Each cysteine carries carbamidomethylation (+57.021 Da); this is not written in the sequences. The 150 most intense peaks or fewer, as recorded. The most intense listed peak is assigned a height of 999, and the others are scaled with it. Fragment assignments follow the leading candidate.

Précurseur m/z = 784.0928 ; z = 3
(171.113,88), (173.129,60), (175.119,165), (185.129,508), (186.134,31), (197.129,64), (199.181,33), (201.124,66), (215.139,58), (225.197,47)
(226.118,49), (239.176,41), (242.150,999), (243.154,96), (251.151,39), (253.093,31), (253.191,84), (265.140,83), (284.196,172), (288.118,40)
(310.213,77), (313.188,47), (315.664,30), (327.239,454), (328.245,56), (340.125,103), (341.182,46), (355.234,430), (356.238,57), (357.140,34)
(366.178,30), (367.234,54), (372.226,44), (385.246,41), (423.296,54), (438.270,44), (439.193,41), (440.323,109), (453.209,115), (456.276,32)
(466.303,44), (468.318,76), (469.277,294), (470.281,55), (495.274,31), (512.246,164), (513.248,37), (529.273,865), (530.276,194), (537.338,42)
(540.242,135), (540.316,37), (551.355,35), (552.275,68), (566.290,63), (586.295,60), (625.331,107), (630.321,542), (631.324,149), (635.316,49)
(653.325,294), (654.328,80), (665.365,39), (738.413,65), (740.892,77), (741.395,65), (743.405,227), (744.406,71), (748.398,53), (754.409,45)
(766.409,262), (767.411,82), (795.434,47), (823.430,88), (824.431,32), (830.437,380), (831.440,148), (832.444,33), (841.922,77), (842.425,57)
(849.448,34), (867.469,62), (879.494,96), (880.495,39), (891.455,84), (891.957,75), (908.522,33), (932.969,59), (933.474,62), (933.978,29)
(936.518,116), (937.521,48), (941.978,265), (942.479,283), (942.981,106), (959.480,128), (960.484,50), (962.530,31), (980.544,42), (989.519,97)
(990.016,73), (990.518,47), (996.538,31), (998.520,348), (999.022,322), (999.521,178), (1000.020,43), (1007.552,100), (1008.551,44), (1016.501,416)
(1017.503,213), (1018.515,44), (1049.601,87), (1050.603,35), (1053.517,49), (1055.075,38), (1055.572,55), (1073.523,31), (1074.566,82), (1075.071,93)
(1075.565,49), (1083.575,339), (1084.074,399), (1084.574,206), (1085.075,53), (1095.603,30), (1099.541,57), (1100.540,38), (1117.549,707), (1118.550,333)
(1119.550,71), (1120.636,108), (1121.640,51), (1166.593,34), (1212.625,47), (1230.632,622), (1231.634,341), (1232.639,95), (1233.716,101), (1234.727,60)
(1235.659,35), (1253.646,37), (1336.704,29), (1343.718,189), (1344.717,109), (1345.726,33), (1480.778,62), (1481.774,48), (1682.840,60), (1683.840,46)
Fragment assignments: y1 +R at 175.119, y4 +PQE at 529.273, y4 2+ at 265.140, y5 +T at 630.321, y5 2+ at 315.664, y6 +L at 743.405, y7 +S at 830.437, y8 +E at 959.480, y9 +G at 1016.501, y10 +T at 1117.549, y11 +I at 1230.632, y12 +I at 1343.718, y13 +H at 1480.778, y13 2+ at 740.892, y15 +SD at 1682.840, y15 2+ at 841.922, y16 2+ +V at 891.455, y17 2+ +T at 941.978, y18 2+ +L at 998.520, y20 2+ +GL at 1083.575, b2 +AL at 185.129, b3 +G at 242.150, b4 +L at 355.234, b5 +L at 468.318, b10 at 1007.552, b11 +I at 1120.636, b12 +I at 1233.716, y4-NH3 at 512.246, y10-H2O at 1099.541, y11-H2O at 1212.625, y17-H2O 2+ at 932.969, y18-H2O 2+ at 989.519, y20-H2O 2+ at 1074.566, b6-H2O at 551.355, b10-H2O 2+ at 495.274, b16-H2O 2+ at 795.434, a4 at 327.239, a5 at 440.323, int LG at 171.113, int TV-CO at 173.129, int LT-H2O at 197.129, int TV at 201.124, int LT at 215.139, int PQ at 226.118, int HI at 251.151, int DH at 253.093, int LGL at 284.196, int TGE at 288.118, int SDH at 340.125, int DHI at 366.178, int GLLT at 385.246, int VSDH at 439.193, int SDHI at 453.209, b2 M+1 at 186.134, b3 M+1 at 243.154, a4 M+1 at 328.245, b4 M+1 at 356.238, y4-NH3 M+1 at 513.248, y4 M+1 at 530.276, y5 M+1 at 631.324, y13 2+ M+1 at 741.395, y6 M+1 at 744.406, y7 M+1 at 831.440, y7 M+2 at 832.444, y15 2+ M+1 at 842.425, y16 2+ M+1 at 891.957, y17-H2O 2+ M+1 at 933.474, y17-H2O 2+ M+2 at 933.978, y17 2+ M+1 at 942.479, y17 2+ M+2 at 942.981, y8 M+1 at 960.484, y18-H2O 2+ M+1 at 990.016, y18-H2O 2+ M+2 at 990.518, y18 2+ M+1 at 999.022, y18 2+ M+2 at 999.521, y18 2+ M+3 at 1000.020, b10 M+1 at 1008.551, y9 M+1 at 1017.503, y9 M+2 at 1018.515, y20-H2O 2+ M+1 at 1075.071, y20-H2O 2+ M+2 at 1075.565, y20 2+ M+1 at 1084.074, y20 2+ M+2 at 1084.574, y20 2+ M+3 at 1085.075, y10-H2O M+1 at 1100.540, y10 M+1 at 1118.550, y10 M+2 at 1119.550, b11 M+1 at 1121.640, y11 M+1 at 1231.634, y11 M+2 at 1232.639, b12 M+1 at 1234.727, y12 M+1 at 1344.717, y12 M+2 at 1345.726, y13 M+1 at 1481.774, y15 M+1 at 1683.840
What it could be:
#1 ALGLLTVSDHIITGESLTPQER, secure
Mods: none; Elemental formula: C102H172N28O35; Calculated monoisotopic mass: 2349.2540 Da; Error: +1.1 ppm; Cleavages seen: 17 of 21; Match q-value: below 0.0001; Source protein: Purine nucleoside phosphorylase DeoD-type (deoD, Q1D9Z7); Protein's organism: Myxococcus xanthus; Measured neutral mass: 2349.257 Da; Residues whose order the peaks leave open: A1-L2, S8-D9, P19-E21

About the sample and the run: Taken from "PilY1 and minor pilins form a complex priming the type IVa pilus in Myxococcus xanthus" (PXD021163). Source organism: Myxococcus xanthus DK 1622. Conditions of this sample: strain: DK1622 derivative. Proteolysis: trypsin. The measurements were made on Q Exactive.